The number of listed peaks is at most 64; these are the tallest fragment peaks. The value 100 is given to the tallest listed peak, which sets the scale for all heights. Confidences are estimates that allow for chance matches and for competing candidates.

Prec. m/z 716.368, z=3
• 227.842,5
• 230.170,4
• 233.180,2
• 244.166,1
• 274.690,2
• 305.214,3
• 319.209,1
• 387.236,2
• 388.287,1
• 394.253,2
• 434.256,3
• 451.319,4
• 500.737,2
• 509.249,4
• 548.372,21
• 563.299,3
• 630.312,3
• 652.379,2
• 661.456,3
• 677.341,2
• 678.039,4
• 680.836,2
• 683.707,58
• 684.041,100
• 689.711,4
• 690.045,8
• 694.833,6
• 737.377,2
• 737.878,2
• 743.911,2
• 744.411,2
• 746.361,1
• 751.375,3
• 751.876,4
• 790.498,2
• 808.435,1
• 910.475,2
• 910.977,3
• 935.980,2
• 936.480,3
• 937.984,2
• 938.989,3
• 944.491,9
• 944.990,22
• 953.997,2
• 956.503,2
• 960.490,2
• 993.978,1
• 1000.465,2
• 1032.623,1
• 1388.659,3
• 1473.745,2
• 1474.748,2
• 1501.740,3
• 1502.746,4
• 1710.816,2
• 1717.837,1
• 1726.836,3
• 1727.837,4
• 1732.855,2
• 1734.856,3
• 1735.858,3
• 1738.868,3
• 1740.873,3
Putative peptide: (tmtpro)-EENS(ph)RDLEELPK(tmtpro)
Match probability: 99%
Chemical formula: C76[13C]14H150N19[15N]4O34P
Share of listed intensity explained: 66%
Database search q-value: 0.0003
Taxon: Homo sapiens
Order not fixed by the main ion series: R5-D6, L7-E8
Fragment assignments: {"684.041": "precursor-H3PO4+++ isotope", "683.707": "precursor-H3PO4+++", "548.372": "y2", "694.833": "b9-H3PO4++", "451.319": "y1", "751.876": "b10-H3PO4++ isotope", "509.249": "b6-H3PO4++", "1502.746": "b10-H3PO4 isotope", "751.375": "b10-H3PO4++", "1388.659": "b9-H3PO4", "661.456": "y3", "434.256": "b1", "630.312": "b8-H3PO4++", "563.299": "b2", "305.214": "intact tag", "1501.740": "b10-H3PO4", "387.236": "y4-NH3++", "677.341": "b3", "652.379": "y8++", "744.411": "y10-H3PO4++ isotope", "790.498": "y4", "274.690": "y2++", "743.911": "y10-H3PO4++", "746.361": "b4-H3PO4", "1032.623": "y6", "808.435": "y11-H3PO4++"}

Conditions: The analysed material came from Homo sapiens. Sample conditions: method: TMTpro 18-plex, Orbitrap HCD MS2. Digestion was done with trypsin. Fragmented by HCD.